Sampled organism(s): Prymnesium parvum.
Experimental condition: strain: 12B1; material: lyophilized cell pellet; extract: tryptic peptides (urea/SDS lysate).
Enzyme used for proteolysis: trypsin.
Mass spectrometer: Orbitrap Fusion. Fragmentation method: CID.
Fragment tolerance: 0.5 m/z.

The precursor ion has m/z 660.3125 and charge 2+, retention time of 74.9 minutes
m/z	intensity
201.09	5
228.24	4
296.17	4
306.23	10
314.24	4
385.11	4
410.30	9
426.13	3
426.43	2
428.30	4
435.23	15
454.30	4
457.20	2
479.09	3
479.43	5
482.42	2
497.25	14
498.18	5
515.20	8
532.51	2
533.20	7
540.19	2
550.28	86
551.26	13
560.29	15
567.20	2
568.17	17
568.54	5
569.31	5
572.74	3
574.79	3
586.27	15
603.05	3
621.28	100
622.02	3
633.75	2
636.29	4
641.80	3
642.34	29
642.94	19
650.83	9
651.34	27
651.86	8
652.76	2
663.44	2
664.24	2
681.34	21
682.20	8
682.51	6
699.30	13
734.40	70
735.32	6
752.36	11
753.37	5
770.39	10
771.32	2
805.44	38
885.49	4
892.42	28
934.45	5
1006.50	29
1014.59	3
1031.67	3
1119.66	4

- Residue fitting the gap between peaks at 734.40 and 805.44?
  The separation is 71.04, consistent with alanine (A) at residue mass 71.04.

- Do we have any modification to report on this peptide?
  No, none to report.

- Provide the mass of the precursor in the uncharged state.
  It comes to 1318.610 Da, via (m/z − 1.00728) × 2.

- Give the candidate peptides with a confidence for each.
  EALNSALADEMR
Match confidence: 99%

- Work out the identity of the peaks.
  - y2, 306.23
- y3, 435.23
- y4, 550.28
- y5, 621.28
- y6, 734.40
- y7, 805.44
- y8, 892.42
- y9, 1006.50
- y10, 1119.66
- y10 2+, 560.29
- b2, 201.09
- b3, 314.24
- b4, 428.30
- b5, 515.20
- b6, 586.27
- b7, 699.30
- b8, 770.39
- b9, 885.49
- b10, 1014.59
- y4-NH3, 533.20
- b3-H2O, 296.17
- b4-H2O, 410.30
- b5-H2O, 497.25
- b7-H2O, 681.34
- b8-H2O, 752.36
- precursor-H2O 2+, 651.34
- y4 13C, 551.26
- b7-H2O 13C, 682.20
- y6 13C, 735.32
- b8 13C, 771.32

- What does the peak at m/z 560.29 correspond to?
  m/z 560.29 = y10 2+; the last 10 residues (LNSALADEMR), charge 2+.

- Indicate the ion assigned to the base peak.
  Ion y5 is the peak at m/z 621.28: the last 5 residues (ADEMR), charge 1+.

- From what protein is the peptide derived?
  Pyruvate dehydrogenase E1 component subunit beta (AB1Y20_019886, A0AB34JWF9), residues 33 to 44.

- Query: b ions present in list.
  b2, b3, b4, b5, b6, b7, b8, b9 and b10.